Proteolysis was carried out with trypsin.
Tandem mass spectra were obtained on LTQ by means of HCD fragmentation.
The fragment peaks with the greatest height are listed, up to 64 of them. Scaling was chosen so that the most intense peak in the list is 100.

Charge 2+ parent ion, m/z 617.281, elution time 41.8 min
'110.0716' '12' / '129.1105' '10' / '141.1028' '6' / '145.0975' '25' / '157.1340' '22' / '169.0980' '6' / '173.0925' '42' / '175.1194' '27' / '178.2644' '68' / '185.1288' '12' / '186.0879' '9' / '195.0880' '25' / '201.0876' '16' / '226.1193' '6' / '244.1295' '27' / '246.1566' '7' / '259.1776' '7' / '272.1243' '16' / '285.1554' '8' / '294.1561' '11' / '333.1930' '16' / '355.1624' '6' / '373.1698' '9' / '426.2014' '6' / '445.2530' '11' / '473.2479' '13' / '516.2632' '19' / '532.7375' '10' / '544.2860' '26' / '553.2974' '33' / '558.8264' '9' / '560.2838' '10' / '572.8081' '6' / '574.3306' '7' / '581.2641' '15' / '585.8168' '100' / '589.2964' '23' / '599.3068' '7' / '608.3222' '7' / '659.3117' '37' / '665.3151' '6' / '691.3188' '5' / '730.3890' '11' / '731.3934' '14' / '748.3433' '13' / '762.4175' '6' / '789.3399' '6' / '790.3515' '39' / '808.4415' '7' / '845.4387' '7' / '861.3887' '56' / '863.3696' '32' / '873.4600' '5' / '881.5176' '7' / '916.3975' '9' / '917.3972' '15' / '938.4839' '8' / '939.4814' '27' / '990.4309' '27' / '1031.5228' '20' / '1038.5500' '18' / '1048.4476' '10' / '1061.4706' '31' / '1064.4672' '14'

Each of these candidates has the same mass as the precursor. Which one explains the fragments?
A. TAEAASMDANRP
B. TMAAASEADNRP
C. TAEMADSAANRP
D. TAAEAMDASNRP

Final answer: D, TAAEAMDASNRP.

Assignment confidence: secure
Marked peaks:
861.3887 → y8
173.0925 → b2
790.3515 → y7
659.3117 → y6
1061.4706 → y10
990.4309 → y9
244.1295 → b3
544.2860 → y5
145.0975 → a2
272.1243 → int(AAE)
473.2479 → y4
373.1698 → b4
355.1624 → b4-H2O
426.2014 → b5-H2O
226.1193 → b3-H2O